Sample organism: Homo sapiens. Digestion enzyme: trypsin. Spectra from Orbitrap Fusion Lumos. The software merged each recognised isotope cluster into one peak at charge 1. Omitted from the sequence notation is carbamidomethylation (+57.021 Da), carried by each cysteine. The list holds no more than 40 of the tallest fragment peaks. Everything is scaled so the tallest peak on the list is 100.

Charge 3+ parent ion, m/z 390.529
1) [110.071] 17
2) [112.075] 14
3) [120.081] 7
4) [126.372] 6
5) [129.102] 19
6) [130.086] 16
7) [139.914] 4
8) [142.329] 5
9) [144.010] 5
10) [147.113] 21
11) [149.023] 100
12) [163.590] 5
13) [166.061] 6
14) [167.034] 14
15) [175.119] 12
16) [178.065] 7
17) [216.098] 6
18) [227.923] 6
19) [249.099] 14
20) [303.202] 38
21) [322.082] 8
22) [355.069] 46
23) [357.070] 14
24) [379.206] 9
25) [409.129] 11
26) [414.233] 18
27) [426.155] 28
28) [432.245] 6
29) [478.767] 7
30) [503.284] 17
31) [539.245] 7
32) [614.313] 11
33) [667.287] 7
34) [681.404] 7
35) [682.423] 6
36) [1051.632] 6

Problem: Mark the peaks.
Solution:
147.113,y_1 +K
303.202,y_2 +K(fo)
432.245,y_3 +E
503.284,y_4 +A
426.155,b_3 +CQH
129.102,y_1-H2O
130.086,y_1-NH3
414.233,y_3-H2O
614.313,y_5-NH3
409.129,b_3-NH3
379.206,int(QHL)
110.071,immonium H

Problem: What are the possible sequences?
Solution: CQHLQAEK(fo)K
Reliability: 90%